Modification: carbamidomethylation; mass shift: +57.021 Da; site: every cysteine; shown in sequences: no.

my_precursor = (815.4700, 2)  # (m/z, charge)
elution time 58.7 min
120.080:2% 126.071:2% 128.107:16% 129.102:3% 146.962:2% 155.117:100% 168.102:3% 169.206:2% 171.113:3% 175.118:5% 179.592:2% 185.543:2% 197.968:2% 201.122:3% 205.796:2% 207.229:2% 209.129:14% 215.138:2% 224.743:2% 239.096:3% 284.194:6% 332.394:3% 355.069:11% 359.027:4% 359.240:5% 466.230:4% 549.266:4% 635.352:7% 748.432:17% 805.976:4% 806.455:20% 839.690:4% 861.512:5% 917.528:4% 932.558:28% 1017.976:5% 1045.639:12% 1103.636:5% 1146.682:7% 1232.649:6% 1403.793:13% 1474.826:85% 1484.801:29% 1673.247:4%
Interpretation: [Acetyl]-IAAGETIALLFELAR
Confidence: strong
Formula: C75H124N18O22 | Theoretical neutral mass: 1628.9138 Da | Mass error: +7.2 ppm | Explained intensity: 52% | Cleavages seen: 10 of 14 | Precursor neutral mass: 1628.925 Da
Matched peaks:
y14 1474.826
y8 932.558
p-H2O 2+ 806.455
y6 748.432
a1 128.107
b2-H2O 209.129
y13 1403.793
y9 1045.639
y10 1146.682
y5 635.352
y7 861.512
y3 359.240
y1 175.118
b5-H2O 466.230
imm F 120.080
internal TI 215.138

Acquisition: In terms of species, the sample is from Homo sapiens. Cleaved with trypsin. How were the ions fragmented? By HCD.